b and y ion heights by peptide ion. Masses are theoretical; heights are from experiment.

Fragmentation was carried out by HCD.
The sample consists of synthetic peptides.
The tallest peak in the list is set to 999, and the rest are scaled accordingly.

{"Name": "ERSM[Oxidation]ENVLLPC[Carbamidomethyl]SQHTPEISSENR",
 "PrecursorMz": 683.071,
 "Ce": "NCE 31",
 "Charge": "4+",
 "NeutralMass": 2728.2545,
 "productMz": [821.368,975.456,931.448,862.372,431.690,877.910,547.914,763.304,934.452,1032.496,1088.541,382.156,488.232,592.269,705.353,772.842,1169.555,466.228,175.119],
 "h": [999,350,330,320,190,180,130,120,100,80,70,40,40,40,40,40,40,30,20],
 "ion": ["y14++","b8","y8","b7","b7++","y15++","y14+++","b6","y16++","y9","b9","b6++","b8++","y5","y6","y13++","y10","y8++","y1"]}

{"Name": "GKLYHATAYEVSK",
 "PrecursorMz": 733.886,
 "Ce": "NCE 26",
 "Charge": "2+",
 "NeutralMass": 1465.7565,
 "productMz": [1005.515,868.441,641.327,234.145,670.367,1168.563,599.330,462.271,1233.626,797.404,584.785,660.833,1134.558,567.783,503.254,186.124,299.208,147.113,333.213,617.317,1281.647,1320.658,696.356,625.319,842.452,705.375,771.415],
 "h": [999,709,689,599,529,529,519,420,400,340,330,310,310,300,290,270,260,240,240,200,130,130,120,110,100,70,50],
 "ion": ["b9","y8","y11++","y2","b6","y10","b5","b4","b11","y7","y10++","b12++","b10","b10++","y9++","b2","b3","y1","y3","b11++","y11","b12","y6","y5","b8","y12++","b7"]}

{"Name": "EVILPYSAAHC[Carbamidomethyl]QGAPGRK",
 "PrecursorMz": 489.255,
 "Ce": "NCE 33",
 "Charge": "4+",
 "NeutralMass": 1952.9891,
 "productMz": [620.304,701.836,500.577,457.288,750.362,621.303,585.347,505.751,873.436,229.118,576.788,713.405,541.270,342.202,147.113,437.222,1010.495,229.148,528.325,538.272,360.235,455.286,1081.532,468.226,552.339,715.403,1239.601,361.182,413.872,1152.569],
 "h": [999,769,679,500,370,260,250,230,220,210,170,170,140,100,90,90,80,60,60,40,30,30,30,20,20,20,20,10,10,10],
 "ion": ["y12++","y13++","y14+++","y4","y14++","b11++","y6","y9++","y8","b2","y11++","y7","y10++","b3","y1","y8++","y9","y4++","y5","y15+++","y3","b4","y10","y13+++","b5","b6","y12","y10+++","y12+++","y11"]}

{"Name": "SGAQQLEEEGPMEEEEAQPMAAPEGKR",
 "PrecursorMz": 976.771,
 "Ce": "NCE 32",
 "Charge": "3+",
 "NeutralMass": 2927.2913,
 "productMz": [956.498,586.331,657.368,478.753,728.405,216.098,344.156,978.943,1084.557,472.215,1155.594,175.119,1172.507,1284.636,360.235,859.445,1229.049,145.061,1107.986,585.299,714.342,950.432,1413.679,1542.722,972.427,1043.464,843.384,1029.448,1293.078,1386.584,836.386,1671.764,329.188,489.278],
 "h": [999,400,210,180,180,150,150,140,130,120,120,110,110,110,90,90,90,70,70,60,60,60,60,60,50,50,30,30,30,30,20,20,10,10],
 "ion": ["y9","y5","y6","y9++","y7","b3","b4","y18++","y10","b5","y11","y1","y21++","y12","y3","y8","y22++","b2","y20++","b6","b7","y17++","y13","y14","b9","y19++","b8","b10","y23++","b13","y15++","y15","y6++","y4"]}